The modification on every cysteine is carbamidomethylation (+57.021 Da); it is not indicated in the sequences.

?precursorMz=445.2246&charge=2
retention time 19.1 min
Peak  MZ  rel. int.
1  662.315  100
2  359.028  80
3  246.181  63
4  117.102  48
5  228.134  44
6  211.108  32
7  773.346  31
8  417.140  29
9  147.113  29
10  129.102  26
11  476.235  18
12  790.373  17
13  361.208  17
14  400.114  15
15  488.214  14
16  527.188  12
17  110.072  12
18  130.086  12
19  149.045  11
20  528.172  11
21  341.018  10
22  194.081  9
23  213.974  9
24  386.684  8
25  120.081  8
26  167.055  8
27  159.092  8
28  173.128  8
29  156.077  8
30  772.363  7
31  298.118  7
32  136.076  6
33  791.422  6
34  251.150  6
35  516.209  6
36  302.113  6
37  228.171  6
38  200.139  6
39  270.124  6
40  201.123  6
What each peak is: [(129.102, "y1-H2O"), (130.086, "y1-NH3"), (147.113, "y1"), (159.092, "imm W"), (200.139, "a2"), (211.108, "b2-NH3"), (228.134, "b2"), (228.171, "y2-H2O"), (246.181, "y2"), (302.113, "internal-WD"), (361.208, "y3"), (386.684, "y6-H2O++"), (417.140, "internal-WDD"), (476.235, "y4"), (516.209, "internal-WDDV"), (662.315, "y5"), (772.363, "y6-H2O"), (773.346, "y6-NH3"), (790.373, "y6")]
Potential peptides:
1) VQWDDVK: 0.99
Monoisotopic mass: 888.4341 Da
Bond coverage: 6 of 6
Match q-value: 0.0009
Neutral mass: 888.435 Da
Cleavage: one end was not made by the enzyme

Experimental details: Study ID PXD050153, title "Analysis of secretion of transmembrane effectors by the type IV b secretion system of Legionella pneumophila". Organism(s): Legionella pneumophila. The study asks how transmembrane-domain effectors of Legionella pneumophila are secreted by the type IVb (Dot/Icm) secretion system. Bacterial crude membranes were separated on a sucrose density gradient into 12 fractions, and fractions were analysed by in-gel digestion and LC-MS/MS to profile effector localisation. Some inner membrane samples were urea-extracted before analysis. The digesting enzyme was trypsin. MS instrument: Q Exactive | fragmentation: HCD.